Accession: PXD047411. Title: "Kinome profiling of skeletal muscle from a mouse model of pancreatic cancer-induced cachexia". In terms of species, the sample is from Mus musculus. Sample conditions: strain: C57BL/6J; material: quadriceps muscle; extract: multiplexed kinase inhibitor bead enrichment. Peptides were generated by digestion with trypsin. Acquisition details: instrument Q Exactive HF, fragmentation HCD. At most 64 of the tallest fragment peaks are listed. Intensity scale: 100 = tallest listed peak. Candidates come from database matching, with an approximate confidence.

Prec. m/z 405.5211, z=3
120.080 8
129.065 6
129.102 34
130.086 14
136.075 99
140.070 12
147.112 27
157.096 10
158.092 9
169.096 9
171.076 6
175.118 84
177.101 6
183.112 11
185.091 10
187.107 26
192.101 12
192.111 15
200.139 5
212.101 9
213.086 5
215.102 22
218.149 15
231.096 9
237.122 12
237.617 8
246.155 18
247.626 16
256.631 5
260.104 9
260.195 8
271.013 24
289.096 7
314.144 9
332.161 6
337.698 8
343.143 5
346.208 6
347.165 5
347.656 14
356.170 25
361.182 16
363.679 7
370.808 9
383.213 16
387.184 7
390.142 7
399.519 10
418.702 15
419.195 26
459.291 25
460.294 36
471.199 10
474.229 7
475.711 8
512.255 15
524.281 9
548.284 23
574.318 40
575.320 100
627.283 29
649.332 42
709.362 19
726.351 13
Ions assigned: y1 at 175.118, y5 at 627.283, y7-NH3²⁺ at 419.195, y2 at 246.155, y4-H2O²⁺ at 247.626, y3 at 383.213, y4 at 512.255, y3²⁺ at 192.111, y7-H2O²⁺ at 418.702, y6 at 726.351, b4-H2O at 471.199, parent-H2O³⁺ at 399.519, y5²⁺ at 314.144, b2-H2O at 212.101, y1-NH3 at 158.092, y6²⁺ at 363.679, b2-NH3 at 213.086, y4²⁺ at 256.631, b3-H2O at 343.143
Suggested sequence: QTMQVDEHAR (confidence 0.99)
Theoretical neutral mass: 1213.5510 Da | Error: -7.8 ppm | Intensity explained: 28% | Cleavages seen: 6 of 9